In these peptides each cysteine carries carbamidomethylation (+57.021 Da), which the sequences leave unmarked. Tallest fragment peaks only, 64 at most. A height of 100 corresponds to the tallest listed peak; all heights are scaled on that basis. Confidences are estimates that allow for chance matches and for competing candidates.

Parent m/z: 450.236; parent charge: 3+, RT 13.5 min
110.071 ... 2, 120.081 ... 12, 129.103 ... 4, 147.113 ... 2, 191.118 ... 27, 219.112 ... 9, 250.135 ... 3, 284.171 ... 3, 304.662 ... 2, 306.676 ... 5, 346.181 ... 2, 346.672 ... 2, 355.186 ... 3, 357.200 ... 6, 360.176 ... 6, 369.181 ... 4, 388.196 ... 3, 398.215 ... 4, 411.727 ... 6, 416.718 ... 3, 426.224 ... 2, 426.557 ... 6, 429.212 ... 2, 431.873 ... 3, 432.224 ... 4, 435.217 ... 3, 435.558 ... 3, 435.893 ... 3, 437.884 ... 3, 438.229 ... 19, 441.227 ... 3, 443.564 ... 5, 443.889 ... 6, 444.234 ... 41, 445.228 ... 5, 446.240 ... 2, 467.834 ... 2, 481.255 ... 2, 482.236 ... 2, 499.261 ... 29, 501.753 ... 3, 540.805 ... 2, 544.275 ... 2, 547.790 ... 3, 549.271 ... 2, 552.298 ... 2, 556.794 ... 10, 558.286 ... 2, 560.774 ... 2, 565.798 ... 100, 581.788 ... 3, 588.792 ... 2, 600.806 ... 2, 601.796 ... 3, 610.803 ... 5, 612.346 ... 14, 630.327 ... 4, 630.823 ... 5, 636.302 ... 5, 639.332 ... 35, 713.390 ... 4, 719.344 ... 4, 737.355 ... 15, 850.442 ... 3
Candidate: AFSRSSTLTNHK
Confidence: confident, 99%
Not ruled out: -
Modified residues: none | Monoisotopic mass: 1347.6895 Da | Cleavages seen: 9 of 11 | Stretches of unproven order: S3-R4
Identified fragments: 110.071 [imm. H] | 120.081 [imm. F] | 129.103 [y1-H2O] | 147.113 [y1] | 191.118 [a2] | 219.112 [b2] | 250.135 [y4++] | 284.171 [y2] | 306.676 [y5++] | 357.200 [y6++] | 360.176 [b7-H2O++] | 369.181 [b7++] | 398.215 [y3] | 416.718 [b8-H2O++] | 426.557 [y11+++] | 444.234 [y8++] | 481.255 [y4-H2O] | 482.236 [y4-NH3] | 499.261 [y4] | 556.794 [y10-H2O++] | 565.798 [y10++] | 601.796 [b11++] | 612.346 [y5] | 630.327 [y11-H2O++] | 630.823 [y11-NH3++] | 636.302 [b6] | 639.332 [y11++] | 713.390 [y6] | 719.344 [b7-H2O] | 737.355 [b7] | 850.442 [b8]

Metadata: The sample: run type: standard. Note that fragmentation was by HCD. Source: synthetic peptides.